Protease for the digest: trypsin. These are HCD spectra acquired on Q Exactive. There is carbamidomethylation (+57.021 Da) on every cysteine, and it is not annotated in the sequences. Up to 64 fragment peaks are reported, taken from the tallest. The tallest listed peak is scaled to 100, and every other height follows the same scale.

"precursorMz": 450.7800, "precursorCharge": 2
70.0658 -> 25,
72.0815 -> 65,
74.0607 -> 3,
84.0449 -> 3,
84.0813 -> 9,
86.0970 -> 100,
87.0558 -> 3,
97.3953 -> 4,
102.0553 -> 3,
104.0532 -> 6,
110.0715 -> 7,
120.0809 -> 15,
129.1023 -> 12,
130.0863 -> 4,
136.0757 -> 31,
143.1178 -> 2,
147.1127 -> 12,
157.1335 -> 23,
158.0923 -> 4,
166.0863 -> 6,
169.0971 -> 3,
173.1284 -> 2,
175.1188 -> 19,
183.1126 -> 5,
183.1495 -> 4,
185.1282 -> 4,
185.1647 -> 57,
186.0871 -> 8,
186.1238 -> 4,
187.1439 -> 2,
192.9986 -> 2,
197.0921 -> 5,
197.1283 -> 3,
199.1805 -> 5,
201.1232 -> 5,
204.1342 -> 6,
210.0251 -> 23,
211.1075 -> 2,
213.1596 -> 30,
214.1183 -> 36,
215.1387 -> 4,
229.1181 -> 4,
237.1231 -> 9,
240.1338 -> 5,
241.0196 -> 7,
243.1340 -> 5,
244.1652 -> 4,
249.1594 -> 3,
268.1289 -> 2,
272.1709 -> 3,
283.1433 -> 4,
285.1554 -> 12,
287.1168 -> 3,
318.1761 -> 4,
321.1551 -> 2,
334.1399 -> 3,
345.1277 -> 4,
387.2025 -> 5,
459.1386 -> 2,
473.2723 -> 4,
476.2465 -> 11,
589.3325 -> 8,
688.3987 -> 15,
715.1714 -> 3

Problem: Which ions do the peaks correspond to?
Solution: 147.1127: y1 +K; 204.1342: y2 +G; 318.1761: y3 +N; 476.2465: y5 +SA; 589.3325: y6 +I; 688.3987: y7 +V; 213.1596: b2 +VI; 129.1023: y1-H2O; 130.0863: y1-NH3; 186.1238: y2-H2O; 185.1647: a2; 158.0923: internal AN-CO; 173.1284: internal IS-CO; 183.1126: internal IS-H2O; 186.0871: internal AN; 201.1232: internal IS; 72.0815: imm V; 84.0813: imm K-NH3; 86.0970: imm L/I; 87.0558: imm N

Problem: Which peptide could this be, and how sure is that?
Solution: VIVISANGK
Est. probability: 99%
Other candidates: none close

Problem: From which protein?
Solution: Enoyl-CoA hydratase domain-containing protein 3, mitochondrial (PLOB_00011591, A0ABN8QZF2), residues 77 to 85.